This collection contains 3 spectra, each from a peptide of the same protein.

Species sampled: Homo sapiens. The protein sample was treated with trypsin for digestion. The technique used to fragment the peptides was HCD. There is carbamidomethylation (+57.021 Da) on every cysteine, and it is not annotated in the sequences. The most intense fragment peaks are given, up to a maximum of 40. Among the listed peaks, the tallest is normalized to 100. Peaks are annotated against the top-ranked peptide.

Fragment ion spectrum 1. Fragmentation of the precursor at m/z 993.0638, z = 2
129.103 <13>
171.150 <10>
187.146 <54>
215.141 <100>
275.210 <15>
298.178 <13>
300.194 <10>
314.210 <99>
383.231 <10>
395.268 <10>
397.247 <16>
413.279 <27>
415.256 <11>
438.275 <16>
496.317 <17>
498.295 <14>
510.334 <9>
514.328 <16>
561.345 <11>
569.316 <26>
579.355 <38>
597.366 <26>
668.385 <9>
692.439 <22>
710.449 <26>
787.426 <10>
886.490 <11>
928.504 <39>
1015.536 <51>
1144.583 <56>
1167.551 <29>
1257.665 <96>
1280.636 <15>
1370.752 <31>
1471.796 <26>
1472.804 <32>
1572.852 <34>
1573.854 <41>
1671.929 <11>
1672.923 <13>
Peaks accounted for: 275.210 is y2 +KK; 438.275 is y3 +Y; 569.316 is y4 +M; 668.385 is y5 +V; 928.504 is y7 +PY; 1015.536 is y8 +S; 1144.583 is y9 +E; 1257.665 is y10 +L; 1370.752 is y11 +I; 1471.796 is y12 +T; 1572.852 is y13 +T; 1671.929 is y14 +V; 215.141 is b2 +TI; 314.210 is b3 +V; 413.279 is b4 +V; 514.328 is b5 +T; 129.103 is y1-H2O; 395.268 is b4-H2O; 496.317 is b5-H2O; 597.366 is b6-H2O; 710.449 is b7-H2O; 187.146 is a2; 300.194 is int. VVT; 415.256 is int. VTTI; 1472.804 is y12 13C; 1573.854 is y13 13C; 1672.923 is y14 13C
First choice: TIVVTTILESPYVMYKK (confidence 99%)

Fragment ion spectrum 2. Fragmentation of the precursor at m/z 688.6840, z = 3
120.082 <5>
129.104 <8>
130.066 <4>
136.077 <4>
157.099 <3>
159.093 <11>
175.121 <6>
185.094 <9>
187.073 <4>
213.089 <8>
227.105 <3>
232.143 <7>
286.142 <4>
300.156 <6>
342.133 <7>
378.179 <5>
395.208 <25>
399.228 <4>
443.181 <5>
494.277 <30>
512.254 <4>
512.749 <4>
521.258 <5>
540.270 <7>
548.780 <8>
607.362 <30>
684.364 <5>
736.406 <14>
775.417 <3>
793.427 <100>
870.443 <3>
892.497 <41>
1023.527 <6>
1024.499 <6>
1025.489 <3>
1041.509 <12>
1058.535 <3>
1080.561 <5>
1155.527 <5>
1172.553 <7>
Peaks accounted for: 175.121 is y1 +R; 232.143 is y2 +G; 395.208 is y3 +Y; 494.277 is y4 +V; 607.362 is y5 +L; 736.406 is y6 +E; 793.427 is y7 +G; 892.497 is y8 +V; 1080.561 is y10 +GM; 213.089 is b2 +DP; 342.133 is b3 +E; 443.181 is b4 +T; 286.142 is b5(2+) +K; 684.364 is b6 +I; 870.443 is b7 +W; 1041.509 is b9 +NG; 521.258 is b9(2+); 1172.553 is b10 +M; 378.179 is y3-NH3; 775.417 is y7-H2O; 512.254 is b9-H2O(2+); 512.749 is b9-NH3(2+); 1155.527 is b10-NH3; 185.094 is a2; 129.104 is int. VG-CO; 157.099 is int. VG; 187.073 is int. GE; 227.105 is int. PE; 300.156 is int. GEL; 399.228 is int. VGEL; 136.077 is immonium Y; 159.093 is immonium W
First choice: DPETKIWNGMVGELVYGR (confidence 99%)

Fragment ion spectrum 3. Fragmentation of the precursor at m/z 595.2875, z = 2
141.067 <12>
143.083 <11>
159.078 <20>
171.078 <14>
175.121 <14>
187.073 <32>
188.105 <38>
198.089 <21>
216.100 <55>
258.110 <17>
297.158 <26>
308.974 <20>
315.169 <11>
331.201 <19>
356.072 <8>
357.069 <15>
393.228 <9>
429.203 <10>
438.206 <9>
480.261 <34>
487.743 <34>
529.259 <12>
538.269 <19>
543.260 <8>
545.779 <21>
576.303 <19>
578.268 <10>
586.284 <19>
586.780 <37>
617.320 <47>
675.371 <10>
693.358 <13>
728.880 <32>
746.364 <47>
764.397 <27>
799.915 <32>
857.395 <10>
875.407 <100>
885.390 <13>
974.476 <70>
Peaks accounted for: 175.121 is y1 +R; 393.228 is y3 +AF; 480.261 is y4 +S; 617.320 is y5 +H; 746.364 is y6 +E; 875.407 is y7 +Q(+0.98); 438.206 is y7(2+); 974.476 is y8 +V; 487.743 is y8(2+); 538.269 is y9(2+) +T; 216.100 is b2 +NT; 315.169 is b3 +V; 857.395 is y7-H2O; 429.203 is y7-H2O(2+); 529.259 is y9-H2O(2+); 198.089 is b2-H2O; 297.158 is b3-H2O; 188.105 is a2; 586.284 is p-H2O(2+); 586.780 is p-NH3(2+); 141.067 is int. SA-H2O; 159.078 is int. SA
First choice: NTVQ(+0.98)EHSAFR (confidence 99%)

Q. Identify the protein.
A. Glutamate receptor 3 (GRIA3, P42263).

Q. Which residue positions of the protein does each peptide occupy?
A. NTVQEHSAFR (43-52), TIVVTTILESPYVMYKK (424-440), DPETKIWNGMVGELVYGR (484-501).

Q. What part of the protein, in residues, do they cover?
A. The peptides include 45 of the 894 residues of the protein (5%).